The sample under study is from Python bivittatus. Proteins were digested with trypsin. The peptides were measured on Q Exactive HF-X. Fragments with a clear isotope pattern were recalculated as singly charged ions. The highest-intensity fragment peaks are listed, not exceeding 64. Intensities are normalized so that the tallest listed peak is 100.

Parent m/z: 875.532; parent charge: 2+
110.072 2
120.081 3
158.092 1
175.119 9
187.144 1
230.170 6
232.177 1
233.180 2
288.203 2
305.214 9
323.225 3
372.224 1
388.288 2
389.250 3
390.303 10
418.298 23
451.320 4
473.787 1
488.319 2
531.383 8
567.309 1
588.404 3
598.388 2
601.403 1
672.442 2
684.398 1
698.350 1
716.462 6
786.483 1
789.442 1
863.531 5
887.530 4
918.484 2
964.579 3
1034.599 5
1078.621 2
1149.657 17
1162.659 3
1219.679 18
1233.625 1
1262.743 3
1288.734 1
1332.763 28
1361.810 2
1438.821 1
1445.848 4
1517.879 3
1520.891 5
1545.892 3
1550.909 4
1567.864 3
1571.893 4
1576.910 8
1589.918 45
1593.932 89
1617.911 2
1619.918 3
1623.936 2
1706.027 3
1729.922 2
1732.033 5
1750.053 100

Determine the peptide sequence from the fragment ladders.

For precursor m/z 875.532 and charge 2+: neutral mass 1749.049 Da.

y ions, from the C-terminus, starting at water plus a proton (19.018):
y1 175.119: +156.101 = R
y2 288.203: +113.084 = L/I
y3 389.250: +101.047 = T
y4 488.319: +99.069 = V
y5 601.403: +113.084 = L/I
y6 672.442: +71.039 = A
y7 786.483: +114.041 = N
y8 887.530: +101.047 = T
y9 1034.599: +147.069 = F
y10 1162.659: +128.060 = Q
y11 1219.679: +57.020 = G
y12 1332.763: +113.084 = L/I
Delta mass, final y ion to intact peptide (MH+): 417.29 = L/I with the terminal +304.21

b series | from N-terminus | start H+ (1.007):
b1 418.298: +417.291 = L/I with the terminal +304.21
b2 531.383: +113.085 = L/I
b3 588.404: +57.021 = G
b4 716.462: +128.058 = Q
b5 863.531: +147.069 = F
b6 964.579: +101.048 = T
b7 1078.621: +114.042 = N
b8 1149.657: +71.036 = A
b9 1262.743: +113.086 = L/I
b10 1361.810: +99.067 = V
Remaining mass between the last b ion and MH+ - H2O: 370.24 = residues left unassigned

Sequence matched: [TMTpro]-ILGQFTNALVTIR (theoretical mass 1749.047 Da). The mass differences alone cannot distinguish L from I.

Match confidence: 99%
Peak identities: y1 (175.12); y2 (288.20); y3 (389.25); y4 (488.32); y5 (601.40); y6 (672.44); y7 (786.48); y8 (887.53); y9 (1034.60); y10 (1162.66); y11 (1219.68); y12 (1332.76); b1 (418.30); b2 (531.38); b3 (588.40); b4 (716.46); b5 (863.53); b6 (964.58); b7 (1078.62); b8 (1149.66); b9 (1262.74); b10 (1361.81); y1-NH3 (158.09); y3-NH3 (372.22); a1 (390.30); p (1750.05); F immonium (120.08); cleaved tag (305.21)